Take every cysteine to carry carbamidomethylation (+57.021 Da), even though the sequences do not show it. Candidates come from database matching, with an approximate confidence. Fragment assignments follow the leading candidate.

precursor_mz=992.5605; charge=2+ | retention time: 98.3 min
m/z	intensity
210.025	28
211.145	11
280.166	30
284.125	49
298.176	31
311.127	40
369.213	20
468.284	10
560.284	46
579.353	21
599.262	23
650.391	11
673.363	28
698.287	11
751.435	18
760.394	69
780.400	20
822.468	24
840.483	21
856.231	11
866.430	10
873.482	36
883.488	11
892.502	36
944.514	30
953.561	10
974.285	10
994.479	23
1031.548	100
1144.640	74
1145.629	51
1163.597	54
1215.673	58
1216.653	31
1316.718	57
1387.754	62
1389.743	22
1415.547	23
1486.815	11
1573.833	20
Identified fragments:
PL internal	211.15
b3-H2O	280.17
b3	298.18
PLSVA internal	468.28
y5	560.28
b6-H2O	579.35
b7-H2O	650.39
y6	673.36
b8-H2O	751.44
y7	760.39
b9-H2O	822.47
b9	840.48
y8	873.48
y18-H2O(2+)	883.49
y18(2+)	892.50
y9	944.51
b10	953.56
y10	1031.55
y11	1144.64
y12	1215.67
y13	1316.72
y14	1387.75
y15	1486.82
y16	1573.83
Rank 1: LSPLSVATALSALSLGAEQR [confident]
Mods: none; Matched intensity: 66%; Cleavage: one end was not made by the enzyme; Order not fixed by the main ion series: L1-S2, G16-R20

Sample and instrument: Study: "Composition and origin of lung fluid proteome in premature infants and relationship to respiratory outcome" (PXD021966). The material is from Homo sapiens. The sample: material: tracheal aspirate; clinical group: intubated premature infant with lung injury. The peptides come from proteins digested with trypsin. Precursors were fragmented using HCD; instrument: Q Exactive.